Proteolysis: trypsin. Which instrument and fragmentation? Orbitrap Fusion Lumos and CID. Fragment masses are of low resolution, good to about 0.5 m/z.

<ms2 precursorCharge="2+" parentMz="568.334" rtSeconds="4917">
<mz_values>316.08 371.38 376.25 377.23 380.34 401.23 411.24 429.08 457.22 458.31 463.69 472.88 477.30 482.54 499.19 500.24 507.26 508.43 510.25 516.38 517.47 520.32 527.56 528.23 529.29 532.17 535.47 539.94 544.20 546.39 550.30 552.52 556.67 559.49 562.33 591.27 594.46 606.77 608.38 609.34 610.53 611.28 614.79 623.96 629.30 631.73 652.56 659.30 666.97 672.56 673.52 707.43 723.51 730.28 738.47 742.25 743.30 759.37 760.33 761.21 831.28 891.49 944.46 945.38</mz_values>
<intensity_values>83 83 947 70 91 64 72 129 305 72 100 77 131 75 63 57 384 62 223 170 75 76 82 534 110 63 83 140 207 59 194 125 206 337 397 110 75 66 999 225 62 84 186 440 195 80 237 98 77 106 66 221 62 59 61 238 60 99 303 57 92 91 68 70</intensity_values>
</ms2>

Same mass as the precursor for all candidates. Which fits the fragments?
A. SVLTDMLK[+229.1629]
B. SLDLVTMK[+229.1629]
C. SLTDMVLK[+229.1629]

Answer: B

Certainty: 0.98
Assignments:
376.25  y1
507.26  y2
608.38  y3
707.43  y4
316.08  b3
429.08  b4
528.23  b5
629.30  b6
760.33  b7
591.27  y3-NH3
510.25  b5-H2O
611.28  b6-H2O
742.25  b7-H2O
401.23  a4
559.49  p-H2O^2
377.23  y1 M+1
508.43  y2 M+1
529.29  b5 M+1
609.34  y3 M+1
743.30  b7-H2O M+1
761.21  b7 M+1